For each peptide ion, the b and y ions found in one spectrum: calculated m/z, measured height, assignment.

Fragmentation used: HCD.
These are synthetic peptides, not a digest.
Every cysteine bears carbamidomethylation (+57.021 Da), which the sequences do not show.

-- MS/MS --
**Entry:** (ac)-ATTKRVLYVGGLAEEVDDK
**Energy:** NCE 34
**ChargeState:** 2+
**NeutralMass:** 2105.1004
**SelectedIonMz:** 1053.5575
mz, Rel. Int., annotation
147.113, 44, y1
215.103, 8, b2
262.140, 100, y2
316.150, 6, b3
377.167, 78, y3
476.235, 44, y4
537.819, 7, b9++
594.840, 8, b11++
600.346, 17, b5
605.278, 32, y5
651.382, 7, b12++
686.901, 6, b13++
699.415, 12, b6
734.320, 24, y6
751.422, 13, b14++
805.357, 21, y7
812.499, 25, b7
815.944, 13, b15++
918.441, 8, y8
922.991, 8, b17++
975.562, 32, b8
980.505, 14, b18++
1032.484, 27, y10
1074.631, 32, b9
1188.674, 15, b11
1294.616, 8, y12
1301.758, 18, b12
1372.795, 15, b13
1501.837, 21, b14
1630.880, 15, b15

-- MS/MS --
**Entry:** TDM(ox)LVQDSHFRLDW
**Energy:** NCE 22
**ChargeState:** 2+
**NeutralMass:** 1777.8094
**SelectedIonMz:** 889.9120
mz, Rel. Int., annotation
205.097, 5, y1
364.117, 18, b3
477.201, 20, b4
576.270, 21, b5
589.309, 12, y4
673.812, 19, b11++
730.354, 18, b12++
736.378, 13, y5
781.875, 34, y12++
787.867, 100, b13++
819.355, 6, b7
839.388, 5, y13++
873.437, 8, y6
960.469, 14, y7
1043.446, 9, b9
1075.496, 15, y8
1190.515, 8, b10
1203.554, 39, y9
1302.623, 11, y10

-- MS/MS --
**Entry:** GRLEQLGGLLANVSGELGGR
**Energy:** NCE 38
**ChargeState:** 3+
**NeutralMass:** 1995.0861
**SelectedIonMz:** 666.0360
mz, Rel. Int., annotation
175.119, 12, y1
232.140, 3, y2
289.162, 8, y3
402.246, 21, y4
406.225, 4, b8++
456.257, 7, b4
462.767, 6, b9++
519.309, 1, b10++
531.289, 5, y5
584.315, 7, b5
588.310, 35, y6
661.383, 4, b13++
675.342, 100, y7
697.399, 4, b6
754.421, 6, b7
774.410, 23, y8
811.442, 56, b8
888.453, 41, y9
924.526, 60, b9
959.490, 29, y10
1037.610, 16, b10
1072.575, 5, y11
1108.647, 9, b11
1222.690, 13, b12

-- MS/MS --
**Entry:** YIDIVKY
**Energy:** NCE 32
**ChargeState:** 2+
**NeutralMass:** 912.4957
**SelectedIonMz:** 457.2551
mz, Rel. Int., annotation
182.081, 18, y1
277.155, 15, b2
310.176, 100, y2
392.182, 27, b3
409.245, 30, y3
505.266, 3, b4
522.329, 9, y4
637.356, 69, y5
750.440, 19, y6

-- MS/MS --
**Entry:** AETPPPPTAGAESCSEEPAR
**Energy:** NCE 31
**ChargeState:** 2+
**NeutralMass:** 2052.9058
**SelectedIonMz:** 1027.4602
mz, Rel. Int., annotation
175.119, 2, y1
201.087, 3, b2
302.135, 2, b3
343.209, 5, y3
399.187, 2, b4
472.251, 2, y4
496.240, 1, b5
731.317, 6, y14++
779.844, 61, y15++
828.370, 51, y16++
876.896, 100, y17++
927.420, 1, y18++
935.389, 4, y8
1064.431, 2, y9
1135.468, 1, y10
1192.490, 7, y11
1263.527, 3, y12
1364.575, 2, y13
1461.627, 11, y14
1558.680, 23, y15
1655.733, 20, y16

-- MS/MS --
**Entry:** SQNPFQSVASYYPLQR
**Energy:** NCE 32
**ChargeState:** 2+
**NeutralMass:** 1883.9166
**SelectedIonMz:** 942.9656
mz, Rel. Int., annotation
175.119, 17, y1
216.098, 67, b2
303.178, 7, y2
330.141, 20, b3
427.194, 5, b4
513.314, 83, y4
574.262, 5, b5
676.378, 33, y5
702.321, 7, b6
778.399, 6, y13++
839.441, 27, y6
926.473, 50, y7
997.510, 100, y8
1096.579, 47, y9
1183.611, 84, y10
1311.669, 34, y11
1458.738, 16, y12
1555.790, 42, y13
1669.833, 6, y14

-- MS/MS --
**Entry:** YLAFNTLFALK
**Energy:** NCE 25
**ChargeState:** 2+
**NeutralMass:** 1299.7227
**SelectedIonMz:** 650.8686
mz, Rel. Int., annotation
147.113, 6, y1
260.197, 4, y2
277.155, 61, b2
331.234, 6, y3
348.192, 26, b3
477.276, 2, y8++
478.302, 8, y4
495.260, 3, b4
512.795, 3, y9++
569.337, 3, y10++
591.386, 5, y5
609.303, 2, b5
692.434, 16, y6
806.477, 28, y7
953.545, 36, y8
1024.583, 100, y9
1041.540, 1, b9
1137.667, 7, y10
1154.625, 1, b10

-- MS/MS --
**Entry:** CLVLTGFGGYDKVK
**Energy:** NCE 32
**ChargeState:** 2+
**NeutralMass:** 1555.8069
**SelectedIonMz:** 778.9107
mz, Rel. Int., annotation
147.113, 7, y1
246.181, 5, y2
274.122, 100, b2
373.190, 95, b3
374.276, 13, y3
485.753, 1, y9++
486.274, 7, b4
489.303, 7, y4
536.277, 5, y10++
587.322, 3, b5
592.819, 3, y11++
642.353, 6, y12++
652.366, 1, y5
698.895, 1, y13++
709.388, 7, y6
766.409, 20, y7
913.478, 13, y8
970.499, 52, y9
1071.547, 68, y10
1184.631, 55, y11
1283.699, 29, y12
1410.709, 1, b13

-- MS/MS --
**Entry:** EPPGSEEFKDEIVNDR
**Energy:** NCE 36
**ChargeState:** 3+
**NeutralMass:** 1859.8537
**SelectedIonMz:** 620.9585
mz, Rel. Int., annotation
175.119, 51, y1
227.103, 8, b2
290.146, 7, y2
404.189, 33, y3
494.757, 14, y8++
503.257, 73, y4
568.291, 12, y9++
597.251, 3, b6
616.341, 47, y5
632.812, 5, y10++
697.333, 4, y11++
740.849, 14, y12++
745.384, 52, y6
769.360, 44, y13++
817.886, 88, y14++
860.411, 100, y7
873.362, 3, b8
988.506, 45, y8
1135.574, 33, y9
1264.617, 13, y10
1537.713, 3, y13